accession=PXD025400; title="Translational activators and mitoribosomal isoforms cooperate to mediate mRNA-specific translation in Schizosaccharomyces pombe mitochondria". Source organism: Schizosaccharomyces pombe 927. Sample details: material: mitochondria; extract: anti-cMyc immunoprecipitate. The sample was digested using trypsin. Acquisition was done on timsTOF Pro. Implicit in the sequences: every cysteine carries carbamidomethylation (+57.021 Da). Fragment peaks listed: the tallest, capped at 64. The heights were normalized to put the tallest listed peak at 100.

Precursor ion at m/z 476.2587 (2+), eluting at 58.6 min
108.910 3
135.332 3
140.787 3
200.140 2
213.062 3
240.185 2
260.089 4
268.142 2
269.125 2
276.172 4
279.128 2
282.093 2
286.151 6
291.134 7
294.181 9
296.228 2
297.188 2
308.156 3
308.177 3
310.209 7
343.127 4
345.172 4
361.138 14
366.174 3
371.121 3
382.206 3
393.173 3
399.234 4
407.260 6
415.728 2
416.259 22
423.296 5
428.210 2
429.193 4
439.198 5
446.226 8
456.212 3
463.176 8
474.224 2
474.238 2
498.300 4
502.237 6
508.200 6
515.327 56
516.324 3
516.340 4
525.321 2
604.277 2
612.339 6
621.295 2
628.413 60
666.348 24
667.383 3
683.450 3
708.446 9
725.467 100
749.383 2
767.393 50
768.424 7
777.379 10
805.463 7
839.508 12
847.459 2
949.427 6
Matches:
1) ALTGSDIFK (firm, 98%)
PTMs: none | Elemental formula: C43H70N10O14 | Monoisotopic mass: 950.5073 Da | Precursor error: -4.7 ppm | Share of listed intensity explained: 17% | Bonds covered: 4 of 8 | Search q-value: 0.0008 | From protein: Plasma membrane proteolipid 3 (pmp3, Q9C1W4) | Position in protein: 2-10 | Taxon: Schizosaccharomyces pombe | Measured neutral mass: 950.503 Da | Residues the ladder does not order: A1-L2, G4-D6, F8-K9
Identified fragments:
- y7+, 767.393
- y6+, 666.348
- y2+, 294.181
- y3+, 407.260
- y2-H2O+, 276.172
- y7-H2O+, 749.383